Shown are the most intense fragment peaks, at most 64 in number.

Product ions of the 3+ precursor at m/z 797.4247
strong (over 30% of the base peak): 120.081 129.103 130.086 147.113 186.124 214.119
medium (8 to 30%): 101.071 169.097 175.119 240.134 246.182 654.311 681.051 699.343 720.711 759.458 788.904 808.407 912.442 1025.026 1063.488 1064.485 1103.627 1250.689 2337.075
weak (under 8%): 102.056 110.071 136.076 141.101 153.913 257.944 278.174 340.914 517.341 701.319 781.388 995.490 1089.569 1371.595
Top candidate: NVQKNDVNVEFSEKELSALVK
How sure: highly likely
Alternative assignments: n/a
Formula: C104H172N28O36 | Calculated mass: 2389.2489 Da | Mass error: +1.4 ppm | Bond coverage: 9 of 20 | Stretches of unproven order: N1-V2, Q3-D6, V7-N8, V9-E10, S12-K14, E15-L16, S17-L19
Interpreted peaks: 101.071 immonium Q, 102.056 immonium E, 120.081 immonium F, 129.103 y1-H2O, 130.086 y1-NH3, 147.113 y1, 186.124 a2, 214.119 b2, 246.182 y2, 517.341 y5, 699.343 b6, 759.458 y7, 781.388 b7-NH3, 912.442 b8, 1103.627 y10, 1250.689 y11

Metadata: The specimen is from Homo sapiens. The study asks whether proteolytic degradation of podocyte cytoskeletal proteins in kidneys donated after brain death relates to post-transplant graft dysfunction. Pooled donor kidney biopsies from suboptimal and good outcome groups were separated by SDS-PAGE, and gel lanes were cut into slices for protein topography and migration analysis (PROTOMAP). Each pool was run in two aliquot lanes. The sample: run type: fraction series; material: kidney cortex biopsy, pooled; fraction: gel slice 15. For digestion, trypsin was used. Acquired on Q Exactive HF.